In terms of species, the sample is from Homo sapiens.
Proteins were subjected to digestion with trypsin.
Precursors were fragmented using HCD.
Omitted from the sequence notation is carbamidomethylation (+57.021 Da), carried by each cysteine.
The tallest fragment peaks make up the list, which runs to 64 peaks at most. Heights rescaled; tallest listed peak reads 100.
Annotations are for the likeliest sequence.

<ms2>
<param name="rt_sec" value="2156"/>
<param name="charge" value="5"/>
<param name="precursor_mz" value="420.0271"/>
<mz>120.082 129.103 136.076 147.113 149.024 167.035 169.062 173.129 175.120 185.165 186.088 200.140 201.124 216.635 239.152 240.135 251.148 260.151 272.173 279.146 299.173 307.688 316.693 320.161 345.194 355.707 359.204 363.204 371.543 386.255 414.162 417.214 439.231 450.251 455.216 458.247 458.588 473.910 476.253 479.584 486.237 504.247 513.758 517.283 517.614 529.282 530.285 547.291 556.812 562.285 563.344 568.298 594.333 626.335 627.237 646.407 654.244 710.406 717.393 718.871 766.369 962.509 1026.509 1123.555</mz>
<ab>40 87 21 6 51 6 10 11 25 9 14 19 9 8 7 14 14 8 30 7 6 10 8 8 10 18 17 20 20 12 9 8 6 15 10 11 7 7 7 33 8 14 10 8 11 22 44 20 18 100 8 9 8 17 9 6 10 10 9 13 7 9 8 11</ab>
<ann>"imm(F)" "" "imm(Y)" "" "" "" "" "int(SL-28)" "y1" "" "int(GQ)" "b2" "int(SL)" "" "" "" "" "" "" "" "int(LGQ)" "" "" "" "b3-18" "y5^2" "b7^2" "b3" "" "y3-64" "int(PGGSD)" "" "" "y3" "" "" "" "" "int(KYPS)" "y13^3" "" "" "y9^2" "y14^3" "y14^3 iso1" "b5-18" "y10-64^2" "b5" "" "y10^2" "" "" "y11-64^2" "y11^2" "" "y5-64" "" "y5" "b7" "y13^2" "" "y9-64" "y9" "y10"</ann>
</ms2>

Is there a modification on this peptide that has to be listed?
Yes - oxidation on M17.

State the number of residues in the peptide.
Peptide length = 19 residues.

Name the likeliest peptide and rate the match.
AKYPSLGQKPGGSDFLM(ox)KR
Confidence in the match: 99%